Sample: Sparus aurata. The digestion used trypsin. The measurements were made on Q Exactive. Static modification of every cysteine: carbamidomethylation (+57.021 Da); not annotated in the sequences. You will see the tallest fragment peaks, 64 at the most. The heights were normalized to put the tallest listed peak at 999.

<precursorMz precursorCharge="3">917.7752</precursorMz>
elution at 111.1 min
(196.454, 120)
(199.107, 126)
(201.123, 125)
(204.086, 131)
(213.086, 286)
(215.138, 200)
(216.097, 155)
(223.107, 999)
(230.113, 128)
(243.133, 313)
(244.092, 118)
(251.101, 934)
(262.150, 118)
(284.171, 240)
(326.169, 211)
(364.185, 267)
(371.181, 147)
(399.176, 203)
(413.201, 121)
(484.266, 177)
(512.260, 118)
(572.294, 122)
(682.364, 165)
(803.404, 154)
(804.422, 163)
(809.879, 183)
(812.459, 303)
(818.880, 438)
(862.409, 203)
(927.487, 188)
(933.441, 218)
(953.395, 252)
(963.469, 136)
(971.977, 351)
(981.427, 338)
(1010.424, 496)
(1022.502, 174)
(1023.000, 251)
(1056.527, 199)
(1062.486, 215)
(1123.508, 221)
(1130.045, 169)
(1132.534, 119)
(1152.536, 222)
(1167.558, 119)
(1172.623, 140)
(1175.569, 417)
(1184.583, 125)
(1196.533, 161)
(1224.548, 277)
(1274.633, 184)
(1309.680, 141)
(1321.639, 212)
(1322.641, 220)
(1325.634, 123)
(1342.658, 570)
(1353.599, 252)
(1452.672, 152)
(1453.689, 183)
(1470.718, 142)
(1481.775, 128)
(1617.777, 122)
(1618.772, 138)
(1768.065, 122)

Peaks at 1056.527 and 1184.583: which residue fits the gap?
The spacing comes out at 128.056. That corresponds to glutamine (Q), residue mass 128.059.

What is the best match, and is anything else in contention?
SYLESQTPDLFQGTQEDGSSALLHK 99%

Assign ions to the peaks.
223.107 = a2 | 251.101 = b2 | 1342.658 = y13 | 971.977 = y18²⁺ | 812.459 = y8 | 364.185 = b3 | 1023.000 = y19²⁺ isotope | 284.171 = y2 | 326.169 = int(PDL) | 1056.527 = y10 | 927.487 = y9 | 1453.689 = y14-NH3 | 1022.502 = y19²⁺ | 1130.045 = y21²⁺ | 1470.718 = y14 | 1618.772 = y15 isotope | 963.469 = y18-NH3²⁺ | 1184.583 = y11 | 1325.634 = y13-NH3 | 1617.777 = y15 | 1167.558 = y11-NH3